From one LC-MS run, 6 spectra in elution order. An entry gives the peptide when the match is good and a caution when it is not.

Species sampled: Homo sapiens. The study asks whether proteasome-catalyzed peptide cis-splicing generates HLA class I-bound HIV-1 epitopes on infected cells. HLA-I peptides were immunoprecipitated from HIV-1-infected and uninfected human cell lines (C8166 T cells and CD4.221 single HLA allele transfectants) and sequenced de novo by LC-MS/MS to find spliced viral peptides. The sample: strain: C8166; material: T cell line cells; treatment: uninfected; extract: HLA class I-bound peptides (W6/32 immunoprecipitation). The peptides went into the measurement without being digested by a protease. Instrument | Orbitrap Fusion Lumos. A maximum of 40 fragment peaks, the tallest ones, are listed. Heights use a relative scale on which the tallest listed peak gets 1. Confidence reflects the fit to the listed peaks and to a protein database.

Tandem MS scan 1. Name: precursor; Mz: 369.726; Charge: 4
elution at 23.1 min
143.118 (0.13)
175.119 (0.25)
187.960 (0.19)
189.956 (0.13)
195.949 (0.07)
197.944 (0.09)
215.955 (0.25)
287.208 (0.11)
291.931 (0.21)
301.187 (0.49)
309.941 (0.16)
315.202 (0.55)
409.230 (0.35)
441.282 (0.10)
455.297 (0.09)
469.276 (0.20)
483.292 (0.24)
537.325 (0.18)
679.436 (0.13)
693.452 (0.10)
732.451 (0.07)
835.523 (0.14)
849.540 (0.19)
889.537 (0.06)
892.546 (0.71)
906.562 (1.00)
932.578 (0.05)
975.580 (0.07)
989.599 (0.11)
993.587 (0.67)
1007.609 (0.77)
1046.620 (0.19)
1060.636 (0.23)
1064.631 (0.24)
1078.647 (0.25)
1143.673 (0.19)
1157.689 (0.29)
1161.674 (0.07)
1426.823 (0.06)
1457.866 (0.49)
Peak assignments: no assignments
Putative peptide: unknown

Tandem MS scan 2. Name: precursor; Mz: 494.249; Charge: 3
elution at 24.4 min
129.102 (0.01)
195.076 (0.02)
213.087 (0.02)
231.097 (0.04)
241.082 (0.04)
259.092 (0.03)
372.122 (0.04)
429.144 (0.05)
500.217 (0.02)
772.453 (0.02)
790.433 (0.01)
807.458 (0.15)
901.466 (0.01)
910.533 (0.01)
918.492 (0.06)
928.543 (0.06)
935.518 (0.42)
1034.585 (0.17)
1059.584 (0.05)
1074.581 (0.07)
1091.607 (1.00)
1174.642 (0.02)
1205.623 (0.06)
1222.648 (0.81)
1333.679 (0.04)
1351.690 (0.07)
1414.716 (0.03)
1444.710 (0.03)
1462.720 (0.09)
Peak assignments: no assignments
Putative peptide: unassigned

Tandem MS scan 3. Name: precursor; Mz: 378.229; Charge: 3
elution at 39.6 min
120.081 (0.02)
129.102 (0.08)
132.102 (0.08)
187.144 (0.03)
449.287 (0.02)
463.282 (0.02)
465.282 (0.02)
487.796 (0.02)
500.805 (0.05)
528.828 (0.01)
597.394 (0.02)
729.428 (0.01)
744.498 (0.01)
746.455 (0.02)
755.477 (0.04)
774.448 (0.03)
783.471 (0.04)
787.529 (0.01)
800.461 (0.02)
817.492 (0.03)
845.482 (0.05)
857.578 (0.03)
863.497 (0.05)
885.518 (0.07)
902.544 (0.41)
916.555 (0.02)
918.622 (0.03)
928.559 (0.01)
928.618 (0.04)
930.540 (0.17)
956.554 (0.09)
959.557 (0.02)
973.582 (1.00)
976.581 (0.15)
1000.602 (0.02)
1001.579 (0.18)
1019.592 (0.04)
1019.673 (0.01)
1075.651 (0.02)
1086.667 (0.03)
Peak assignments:
132.10  y1
976.58  y7
1075.65  y8
597.39  b5
783.47  b6
930.54  b7
1001.58  b8
959.56  y7-NH3
129.10  a2
755.48  a6
902.54  a7
973.58  a8
120.08  Imm-F
Putative peptide: GVKRRWFAL
Posterior probability: 98%
Not ruled out: -
PTMs: none; Matched intensity: 74%; Residues the ladder does not order: K3-R5

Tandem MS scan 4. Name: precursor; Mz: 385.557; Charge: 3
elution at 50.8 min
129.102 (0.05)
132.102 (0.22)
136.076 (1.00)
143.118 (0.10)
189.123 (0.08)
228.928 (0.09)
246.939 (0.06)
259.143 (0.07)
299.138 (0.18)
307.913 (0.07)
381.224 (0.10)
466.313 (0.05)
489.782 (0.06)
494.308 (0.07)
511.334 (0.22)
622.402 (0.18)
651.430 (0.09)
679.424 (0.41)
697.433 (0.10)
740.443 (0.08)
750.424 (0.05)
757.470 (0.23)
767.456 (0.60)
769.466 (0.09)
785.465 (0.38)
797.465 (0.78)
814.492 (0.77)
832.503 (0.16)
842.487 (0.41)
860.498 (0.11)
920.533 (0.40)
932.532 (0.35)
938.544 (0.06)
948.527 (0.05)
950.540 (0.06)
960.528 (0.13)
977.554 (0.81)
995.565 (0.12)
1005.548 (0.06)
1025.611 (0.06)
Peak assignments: no assignments
Putative peptide: unidentified

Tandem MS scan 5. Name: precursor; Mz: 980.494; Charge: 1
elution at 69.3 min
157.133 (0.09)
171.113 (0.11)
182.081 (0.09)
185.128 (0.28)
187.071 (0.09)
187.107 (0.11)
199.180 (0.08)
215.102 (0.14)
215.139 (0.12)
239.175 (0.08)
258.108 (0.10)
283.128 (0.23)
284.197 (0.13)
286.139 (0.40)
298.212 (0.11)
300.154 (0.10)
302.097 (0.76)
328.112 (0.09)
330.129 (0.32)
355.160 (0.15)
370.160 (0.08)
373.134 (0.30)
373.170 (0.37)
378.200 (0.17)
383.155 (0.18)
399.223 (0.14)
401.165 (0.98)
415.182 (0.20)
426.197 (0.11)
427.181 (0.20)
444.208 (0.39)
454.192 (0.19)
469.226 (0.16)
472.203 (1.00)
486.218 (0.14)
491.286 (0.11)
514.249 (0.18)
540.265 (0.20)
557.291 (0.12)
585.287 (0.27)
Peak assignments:
182.08  y1
283.13  y2
187.07  b2
302.10  b3
401.17  b4
472.20  b5
585.29  b6
378.20  y3-H2O
491.29  y4-H2O
383.16  b4-H2O
454.19  b5-H2O
373.17  a4
444.21  a5
557.29  a6
157.13  int AI-CO
171.11  int VA
185.13  int AI
187.11  int DV-CO
215.10  int DV
215.14  int LT
284.20  int VAI
286.14  int DVA
298.21  int AIL
330.13  int DDV
399.22  int DVAI
Putative peptide: ADDVAILTY
Posterior probability: 98%
Not ruled out: -
PTMs: none; Matched intensity: 76%; Residues the ladder does not order: A1-D2

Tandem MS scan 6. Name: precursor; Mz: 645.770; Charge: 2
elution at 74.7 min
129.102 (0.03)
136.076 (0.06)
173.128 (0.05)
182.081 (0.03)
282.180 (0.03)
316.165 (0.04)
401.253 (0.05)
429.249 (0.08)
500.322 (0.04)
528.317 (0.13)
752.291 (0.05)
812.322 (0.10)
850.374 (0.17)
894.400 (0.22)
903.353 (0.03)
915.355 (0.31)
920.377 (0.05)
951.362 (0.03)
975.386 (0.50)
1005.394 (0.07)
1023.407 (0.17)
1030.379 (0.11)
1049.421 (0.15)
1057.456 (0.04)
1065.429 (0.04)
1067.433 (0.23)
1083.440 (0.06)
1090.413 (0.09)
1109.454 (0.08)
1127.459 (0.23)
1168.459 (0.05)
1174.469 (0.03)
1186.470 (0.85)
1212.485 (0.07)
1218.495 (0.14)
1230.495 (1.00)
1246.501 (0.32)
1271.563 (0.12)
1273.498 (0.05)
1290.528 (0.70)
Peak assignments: no assignments
Putative peptide: none found